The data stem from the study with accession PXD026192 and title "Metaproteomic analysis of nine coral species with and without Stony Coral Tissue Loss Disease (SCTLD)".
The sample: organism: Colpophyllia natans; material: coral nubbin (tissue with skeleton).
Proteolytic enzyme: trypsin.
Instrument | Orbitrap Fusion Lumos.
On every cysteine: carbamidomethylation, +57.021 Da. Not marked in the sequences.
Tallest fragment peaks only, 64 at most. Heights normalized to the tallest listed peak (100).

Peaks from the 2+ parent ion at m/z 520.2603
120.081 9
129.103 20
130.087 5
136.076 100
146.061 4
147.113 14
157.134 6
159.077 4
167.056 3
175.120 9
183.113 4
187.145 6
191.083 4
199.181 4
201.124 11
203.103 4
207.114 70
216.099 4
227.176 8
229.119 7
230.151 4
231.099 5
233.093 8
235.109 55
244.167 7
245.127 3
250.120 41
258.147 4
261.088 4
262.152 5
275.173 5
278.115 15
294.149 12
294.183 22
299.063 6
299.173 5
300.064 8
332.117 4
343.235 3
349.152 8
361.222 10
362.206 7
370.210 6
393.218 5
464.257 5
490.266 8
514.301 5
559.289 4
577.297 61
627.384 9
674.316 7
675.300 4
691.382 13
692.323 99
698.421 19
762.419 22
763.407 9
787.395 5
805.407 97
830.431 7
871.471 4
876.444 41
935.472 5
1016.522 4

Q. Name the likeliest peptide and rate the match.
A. YAIDSEVSR
Estimated confidence: firm

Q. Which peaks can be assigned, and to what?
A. y1 175.120; y2 262.152; y3 361.222; y4 490.266; y5 577.297; y6 692.323; y7 805.407; y8 876.444; b2 235.109; y2-NH3 245.127; y5-H2O 559.289; y6-H2O 674.316; y6-NH3 675.300; y7-H2O 787.395; a2 207.114; internal ID-CO 201.124; internal ID 229.119; Y immonium 136.076

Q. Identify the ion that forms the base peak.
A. Identity of m/z 136.076: Y immonium - the immonium ion of tyrosine.

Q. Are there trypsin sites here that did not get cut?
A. It has none.

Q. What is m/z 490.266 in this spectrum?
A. m/z 490.266 is labelled y4, which refers to the last 4 residues (EVSR), charge 1+.

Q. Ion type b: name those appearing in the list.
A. b2.